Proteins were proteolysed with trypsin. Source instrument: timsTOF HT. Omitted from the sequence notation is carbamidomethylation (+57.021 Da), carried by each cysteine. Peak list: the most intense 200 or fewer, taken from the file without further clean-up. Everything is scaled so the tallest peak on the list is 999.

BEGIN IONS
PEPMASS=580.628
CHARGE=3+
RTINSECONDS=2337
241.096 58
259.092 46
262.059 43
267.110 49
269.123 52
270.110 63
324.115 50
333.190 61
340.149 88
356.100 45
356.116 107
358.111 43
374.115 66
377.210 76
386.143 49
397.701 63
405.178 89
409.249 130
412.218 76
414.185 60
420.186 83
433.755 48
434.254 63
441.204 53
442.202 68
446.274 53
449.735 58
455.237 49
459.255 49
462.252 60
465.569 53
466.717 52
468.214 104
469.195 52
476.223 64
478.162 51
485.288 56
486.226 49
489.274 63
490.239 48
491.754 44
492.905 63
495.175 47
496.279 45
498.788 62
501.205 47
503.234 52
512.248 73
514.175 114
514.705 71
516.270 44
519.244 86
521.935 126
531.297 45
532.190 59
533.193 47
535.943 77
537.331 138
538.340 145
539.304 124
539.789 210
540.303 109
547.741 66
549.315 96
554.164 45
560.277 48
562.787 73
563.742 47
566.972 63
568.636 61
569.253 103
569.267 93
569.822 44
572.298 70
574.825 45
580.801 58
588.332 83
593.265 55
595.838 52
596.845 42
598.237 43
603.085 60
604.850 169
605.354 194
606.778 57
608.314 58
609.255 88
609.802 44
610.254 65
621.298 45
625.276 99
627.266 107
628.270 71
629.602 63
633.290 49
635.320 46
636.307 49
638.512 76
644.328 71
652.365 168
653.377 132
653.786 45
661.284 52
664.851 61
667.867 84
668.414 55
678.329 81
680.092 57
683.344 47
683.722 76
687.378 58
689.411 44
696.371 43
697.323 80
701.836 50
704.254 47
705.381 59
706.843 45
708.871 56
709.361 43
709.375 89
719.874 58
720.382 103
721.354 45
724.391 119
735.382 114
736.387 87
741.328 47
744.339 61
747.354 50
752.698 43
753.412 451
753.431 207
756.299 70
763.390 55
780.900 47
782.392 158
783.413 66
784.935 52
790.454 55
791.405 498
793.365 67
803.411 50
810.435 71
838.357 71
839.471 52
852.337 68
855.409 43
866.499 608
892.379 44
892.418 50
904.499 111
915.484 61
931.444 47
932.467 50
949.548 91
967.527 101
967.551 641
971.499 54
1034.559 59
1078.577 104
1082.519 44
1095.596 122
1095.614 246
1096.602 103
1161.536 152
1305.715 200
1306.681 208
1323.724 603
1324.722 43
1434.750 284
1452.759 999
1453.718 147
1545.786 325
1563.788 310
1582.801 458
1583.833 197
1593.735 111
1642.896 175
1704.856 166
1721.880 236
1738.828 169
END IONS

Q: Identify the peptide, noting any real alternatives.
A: GTEEDIQTLTDKYVK [99%]

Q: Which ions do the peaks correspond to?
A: EE internal 259.092 | b3-H2O 270.110 | y6²⁺ 377.210 | y3 409.249 | y7²⁺ 433.755 | b5-H2O 514.175 | b5 532.190 | y4 537.331 | y9-H2O²⁺ 539.304 | y9-NH3²⁺ 539.789 | y10-H2O²⁺ 595.838 | y10²⁺ 604.850 | y10²⁺ iso1 605.354 | b6-H2O 627.266 | b6-H2O iso1 628.270 | y5 652.365 | y6 753.412 | b7-NH3 756.299 | y13-H2O²⁺ 782.392 | y13²⁺ 791.405 | y7 866.499 | y8-H2O 949.548 | y8 967.551 | y9-NH3 1078.577 | y9 1095.596 | y9 iso1 1096.602 | y11-H2O 1305.715 | y11-NH3 1306.681 | y11 1323.724 | y11 iso1 1324.722 | y12-H2O 1434.750 | y12 1452.759 | y13-H2O 1563.788